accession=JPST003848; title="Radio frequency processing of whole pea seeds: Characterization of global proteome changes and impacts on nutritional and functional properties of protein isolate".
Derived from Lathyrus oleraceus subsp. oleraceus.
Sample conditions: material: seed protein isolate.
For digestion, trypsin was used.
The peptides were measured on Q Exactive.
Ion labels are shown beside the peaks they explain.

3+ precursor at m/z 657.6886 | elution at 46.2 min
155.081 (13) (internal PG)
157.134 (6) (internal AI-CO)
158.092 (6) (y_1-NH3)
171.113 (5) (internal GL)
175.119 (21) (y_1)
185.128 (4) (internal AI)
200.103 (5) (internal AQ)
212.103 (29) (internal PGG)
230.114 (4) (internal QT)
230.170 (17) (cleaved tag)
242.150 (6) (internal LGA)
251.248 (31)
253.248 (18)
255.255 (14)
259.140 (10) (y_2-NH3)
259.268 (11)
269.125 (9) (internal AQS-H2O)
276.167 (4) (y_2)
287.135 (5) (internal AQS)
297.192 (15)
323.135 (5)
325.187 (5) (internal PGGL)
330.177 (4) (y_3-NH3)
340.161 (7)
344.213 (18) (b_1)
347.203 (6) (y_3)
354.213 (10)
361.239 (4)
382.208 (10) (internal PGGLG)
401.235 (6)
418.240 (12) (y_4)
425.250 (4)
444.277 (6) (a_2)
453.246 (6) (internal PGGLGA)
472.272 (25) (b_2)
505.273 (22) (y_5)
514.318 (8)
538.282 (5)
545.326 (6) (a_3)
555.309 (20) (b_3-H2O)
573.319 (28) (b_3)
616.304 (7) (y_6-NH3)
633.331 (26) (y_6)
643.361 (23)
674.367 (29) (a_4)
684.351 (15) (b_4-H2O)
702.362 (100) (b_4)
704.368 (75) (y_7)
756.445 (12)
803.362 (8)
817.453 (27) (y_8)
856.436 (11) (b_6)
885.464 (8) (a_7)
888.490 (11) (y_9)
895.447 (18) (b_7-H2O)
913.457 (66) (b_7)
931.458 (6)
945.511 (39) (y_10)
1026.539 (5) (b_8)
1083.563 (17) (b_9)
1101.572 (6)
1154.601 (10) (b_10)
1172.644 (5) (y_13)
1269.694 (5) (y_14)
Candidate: [TMT6plex]-NQTEPGGLGAIAQSAATR
Conf.: 99%
PTMs: a TMT 6/10/11-plex tag on the N-terminus; Theoretical neutral mass: 1970.0384 Da; Precursor error: +2.8 ppm; Matched intensity: 80%; Backbone bonds with an ion: 17 of 17; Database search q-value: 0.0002; Protein match: SMP domain-containing protein (KIW84_061670, A0A9D4W6B4); Protein positions: 174-191; Taxon: Pisum sativum; Neutral mass: 1970.044 Da; Order not fixed by the main ion series: none